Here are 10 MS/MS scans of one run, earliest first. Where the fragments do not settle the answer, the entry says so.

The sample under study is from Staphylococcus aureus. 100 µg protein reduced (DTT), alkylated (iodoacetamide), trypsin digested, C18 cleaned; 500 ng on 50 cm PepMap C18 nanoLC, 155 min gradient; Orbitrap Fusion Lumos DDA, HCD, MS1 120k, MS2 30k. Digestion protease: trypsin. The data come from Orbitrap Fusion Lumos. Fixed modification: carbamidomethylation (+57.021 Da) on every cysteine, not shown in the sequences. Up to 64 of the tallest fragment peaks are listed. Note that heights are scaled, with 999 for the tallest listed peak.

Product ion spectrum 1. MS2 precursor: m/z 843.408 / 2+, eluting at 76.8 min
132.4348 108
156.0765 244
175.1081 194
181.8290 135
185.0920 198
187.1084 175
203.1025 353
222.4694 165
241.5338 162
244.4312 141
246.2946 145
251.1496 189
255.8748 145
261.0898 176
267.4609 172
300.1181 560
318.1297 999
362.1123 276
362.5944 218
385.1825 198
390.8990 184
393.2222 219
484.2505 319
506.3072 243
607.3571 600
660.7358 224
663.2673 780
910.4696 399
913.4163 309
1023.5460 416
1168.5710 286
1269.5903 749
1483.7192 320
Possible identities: no peptide assigned
Observed mass: 1684.801 Da

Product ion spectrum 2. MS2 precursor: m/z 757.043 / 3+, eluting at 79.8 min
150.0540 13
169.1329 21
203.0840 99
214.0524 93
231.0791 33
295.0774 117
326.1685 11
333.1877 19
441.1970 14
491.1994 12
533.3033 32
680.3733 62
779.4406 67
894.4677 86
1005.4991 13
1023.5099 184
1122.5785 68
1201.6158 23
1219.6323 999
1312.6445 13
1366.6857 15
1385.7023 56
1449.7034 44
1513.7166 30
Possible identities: unidentified
Observed mass: 2268.107 Da

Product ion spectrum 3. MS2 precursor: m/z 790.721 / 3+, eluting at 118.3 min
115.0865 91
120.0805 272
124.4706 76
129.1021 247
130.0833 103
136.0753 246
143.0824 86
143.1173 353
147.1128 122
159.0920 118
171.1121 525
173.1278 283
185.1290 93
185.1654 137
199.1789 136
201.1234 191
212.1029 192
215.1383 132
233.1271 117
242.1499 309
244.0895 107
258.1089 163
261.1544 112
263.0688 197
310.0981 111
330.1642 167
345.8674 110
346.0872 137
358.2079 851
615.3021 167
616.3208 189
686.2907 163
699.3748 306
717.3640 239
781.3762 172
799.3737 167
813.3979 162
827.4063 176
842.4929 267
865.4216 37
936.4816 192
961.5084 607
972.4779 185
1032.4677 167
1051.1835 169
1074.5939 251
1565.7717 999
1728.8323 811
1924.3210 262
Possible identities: none found
Observed mass: 2369.141 Da

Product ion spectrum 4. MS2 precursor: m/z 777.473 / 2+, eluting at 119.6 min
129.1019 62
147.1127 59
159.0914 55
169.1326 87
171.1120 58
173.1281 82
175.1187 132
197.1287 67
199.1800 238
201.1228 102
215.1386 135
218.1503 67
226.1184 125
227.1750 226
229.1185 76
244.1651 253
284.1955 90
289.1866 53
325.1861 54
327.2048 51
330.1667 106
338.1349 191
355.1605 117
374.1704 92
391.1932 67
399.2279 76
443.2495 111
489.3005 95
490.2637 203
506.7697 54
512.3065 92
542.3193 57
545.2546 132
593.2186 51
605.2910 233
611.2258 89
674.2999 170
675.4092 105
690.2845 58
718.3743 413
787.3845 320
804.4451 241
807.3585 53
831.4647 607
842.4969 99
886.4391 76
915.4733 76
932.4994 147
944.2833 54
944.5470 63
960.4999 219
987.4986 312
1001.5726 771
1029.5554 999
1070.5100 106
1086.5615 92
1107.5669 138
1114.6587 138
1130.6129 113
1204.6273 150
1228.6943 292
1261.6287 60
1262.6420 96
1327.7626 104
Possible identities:
- LLVNLGINSITALGR: very strong
Modified residues: none; Observed mass: 1552.931 Da
Annotation:
y1: 175.1187
y8: 831.4647
y9: 944.5470
y10: 1001.5726
y11: 1114.6587
y12: 1228.6943
y13: 1327.7626
b2: 227.1750
y4-17: 399.2279
a2: 199.1800
int. LGI: 284.1955

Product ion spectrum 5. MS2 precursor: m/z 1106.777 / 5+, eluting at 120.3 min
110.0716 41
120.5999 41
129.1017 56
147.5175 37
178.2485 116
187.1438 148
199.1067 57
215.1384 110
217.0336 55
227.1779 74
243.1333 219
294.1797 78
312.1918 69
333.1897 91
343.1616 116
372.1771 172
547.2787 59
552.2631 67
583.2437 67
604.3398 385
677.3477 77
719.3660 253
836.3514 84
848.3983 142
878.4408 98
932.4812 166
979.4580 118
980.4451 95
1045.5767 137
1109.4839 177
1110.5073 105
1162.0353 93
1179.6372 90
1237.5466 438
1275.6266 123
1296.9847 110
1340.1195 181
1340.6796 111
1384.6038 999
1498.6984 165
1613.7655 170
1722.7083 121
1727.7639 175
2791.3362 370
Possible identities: unidentified
Observed mass: 5528.849 Da

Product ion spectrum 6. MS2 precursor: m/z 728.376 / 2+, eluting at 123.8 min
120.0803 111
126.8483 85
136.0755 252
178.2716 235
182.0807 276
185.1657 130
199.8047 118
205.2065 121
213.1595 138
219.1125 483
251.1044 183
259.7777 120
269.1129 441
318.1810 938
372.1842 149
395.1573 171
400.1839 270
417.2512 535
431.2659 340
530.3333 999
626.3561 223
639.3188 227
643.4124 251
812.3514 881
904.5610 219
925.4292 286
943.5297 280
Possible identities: unassigned
Observed mass: 1454.737 Da

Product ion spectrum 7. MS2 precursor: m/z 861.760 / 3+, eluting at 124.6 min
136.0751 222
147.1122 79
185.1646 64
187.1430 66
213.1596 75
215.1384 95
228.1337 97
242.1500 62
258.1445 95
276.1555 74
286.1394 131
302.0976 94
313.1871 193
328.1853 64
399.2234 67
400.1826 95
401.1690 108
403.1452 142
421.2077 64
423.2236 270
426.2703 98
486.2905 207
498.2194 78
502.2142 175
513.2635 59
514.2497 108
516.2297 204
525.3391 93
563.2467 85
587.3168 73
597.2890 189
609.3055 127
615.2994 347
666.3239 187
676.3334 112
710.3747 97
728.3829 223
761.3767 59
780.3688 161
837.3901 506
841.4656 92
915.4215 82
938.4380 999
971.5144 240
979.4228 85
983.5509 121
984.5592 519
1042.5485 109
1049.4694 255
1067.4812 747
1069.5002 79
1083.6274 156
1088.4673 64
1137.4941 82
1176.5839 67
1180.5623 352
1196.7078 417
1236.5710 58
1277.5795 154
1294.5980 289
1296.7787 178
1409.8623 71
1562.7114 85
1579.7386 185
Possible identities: no peptide assigned
Observed mass: 2582.258 Da
Several fragments fit a peptide of similar m/z: LAQLVIVPIWTPELK (2+, m/z 860.53): y1 147.1122, b3 313.1871, b4 426.2703, y4 486.2905, b5 525.3391, y8 983.5509

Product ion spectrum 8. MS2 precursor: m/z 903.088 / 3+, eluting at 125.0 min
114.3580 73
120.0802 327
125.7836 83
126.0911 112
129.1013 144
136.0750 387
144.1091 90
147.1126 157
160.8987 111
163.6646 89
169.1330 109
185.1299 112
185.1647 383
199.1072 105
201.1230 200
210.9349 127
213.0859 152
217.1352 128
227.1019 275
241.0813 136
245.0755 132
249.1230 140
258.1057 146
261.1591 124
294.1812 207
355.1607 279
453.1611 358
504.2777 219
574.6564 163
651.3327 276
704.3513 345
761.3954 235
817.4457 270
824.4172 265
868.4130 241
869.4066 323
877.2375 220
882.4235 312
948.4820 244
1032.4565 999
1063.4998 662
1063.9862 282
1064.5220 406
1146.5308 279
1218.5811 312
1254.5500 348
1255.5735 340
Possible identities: no peptide assigned
Observed mass: 2706.242 Da

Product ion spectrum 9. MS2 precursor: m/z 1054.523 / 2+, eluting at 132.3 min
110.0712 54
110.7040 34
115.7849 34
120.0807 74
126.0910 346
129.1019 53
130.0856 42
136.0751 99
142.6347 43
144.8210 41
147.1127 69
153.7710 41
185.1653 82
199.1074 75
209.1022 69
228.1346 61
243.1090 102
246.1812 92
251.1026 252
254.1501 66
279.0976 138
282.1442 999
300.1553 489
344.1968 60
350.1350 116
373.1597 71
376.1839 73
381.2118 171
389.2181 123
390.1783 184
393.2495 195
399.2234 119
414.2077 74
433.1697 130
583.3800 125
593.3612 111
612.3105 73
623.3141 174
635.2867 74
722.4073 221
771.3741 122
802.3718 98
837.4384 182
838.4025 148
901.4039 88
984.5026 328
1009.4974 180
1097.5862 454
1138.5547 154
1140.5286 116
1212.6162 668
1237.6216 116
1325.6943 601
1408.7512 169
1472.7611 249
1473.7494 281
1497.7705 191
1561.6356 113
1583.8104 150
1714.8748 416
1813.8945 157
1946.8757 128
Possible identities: unassigned
Observed mass: 2107.031 Da

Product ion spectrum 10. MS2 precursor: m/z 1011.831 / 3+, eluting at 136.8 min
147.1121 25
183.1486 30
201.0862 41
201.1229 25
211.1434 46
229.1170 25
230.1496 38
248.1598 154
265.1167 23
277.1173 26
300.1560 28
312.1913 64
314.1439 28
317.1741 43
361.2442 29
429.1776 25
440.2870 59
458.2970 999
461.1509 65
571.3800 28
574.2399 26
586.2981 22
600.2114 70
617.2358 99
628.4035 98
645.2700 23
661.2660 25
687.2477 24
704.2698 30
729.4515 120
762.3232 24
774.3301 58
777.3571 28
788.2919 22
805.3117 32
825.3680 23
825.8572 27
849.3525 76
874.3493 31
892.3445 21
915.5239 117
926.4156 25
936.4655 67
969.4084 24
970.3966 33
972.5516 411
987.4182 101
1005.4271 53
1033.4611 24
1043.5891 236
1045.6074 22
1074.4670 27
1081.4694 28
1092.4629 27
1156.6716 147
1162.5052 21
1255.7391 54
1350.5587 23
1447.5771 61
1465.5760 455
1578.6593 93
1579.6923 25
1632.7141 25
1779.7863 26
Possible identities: unidentified
Observed mass: 3032.471 Da
Several fragments fit a peptide of similar m/z: NAQNGMSTSLSEEDIAEVIAGWTGIPLTK (3+, m/z 1011.50): y1 147.1121, y2 248.1598, b3 314.1439, y3 361.2442, y4 458.2970, y5 571.3800, y6 628.4035, y7 729.4515, y8 915.5239, y9 972.5516, y10 1043.5891, y11 1156.6716, y12 1255.7391